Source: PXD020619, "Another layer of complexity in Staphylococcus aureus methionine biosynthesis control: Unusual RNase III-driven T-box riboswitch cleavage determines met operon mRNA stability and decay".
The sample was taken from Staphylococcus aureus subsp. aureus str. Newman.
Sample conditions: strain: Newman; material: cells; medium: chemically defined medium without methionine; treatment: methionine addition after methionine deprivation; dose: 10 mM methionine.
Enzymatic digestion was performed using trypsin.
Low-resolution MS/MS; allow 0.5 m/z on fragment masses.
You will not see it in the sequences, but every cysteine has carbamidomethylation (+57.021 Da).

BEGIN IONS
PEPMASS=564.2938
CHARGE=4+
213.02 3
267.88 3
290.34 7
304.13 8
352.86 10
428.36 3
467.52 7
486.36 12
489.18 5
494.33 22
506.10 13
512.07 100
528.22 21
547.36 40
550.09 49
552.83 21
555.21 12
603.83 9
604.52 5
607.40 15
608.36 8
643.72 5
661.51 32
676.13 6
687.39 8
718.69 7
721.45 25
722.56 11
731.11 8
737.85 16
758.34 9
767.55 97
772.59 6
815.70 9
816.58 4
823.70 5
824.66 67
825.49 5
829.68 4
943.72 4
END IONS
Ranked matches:
1. SK(+8)GNVINPDDIVQSHGADTLR(+10) (0.90)
Molecular formula: C81[13C]12H154N24[15N]6O34; Monoisotopic mass: 2253.1468 Da; Share of listed intensity explained: 71%; Cleavages seen: 6 of 20; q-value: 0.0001; Precursor neutral mass: 2253.146 Da
Annotation: y14(3+) = 512.07; y14(2+) = 767.55; y15(2+) = 824.66; y15(3+) = 550.09; y10(2+) = 547.36; y12(2+) = 661.51; b7 = 721.45; b5 = 494.33; b6 = 607.40; b7 13C = 722.56; y14-18(2+) = 758.34; y15-18(2+) = 815.70; y11(2+) = 603.83; b6(2+) = 304.13; b9(2+) = 467.52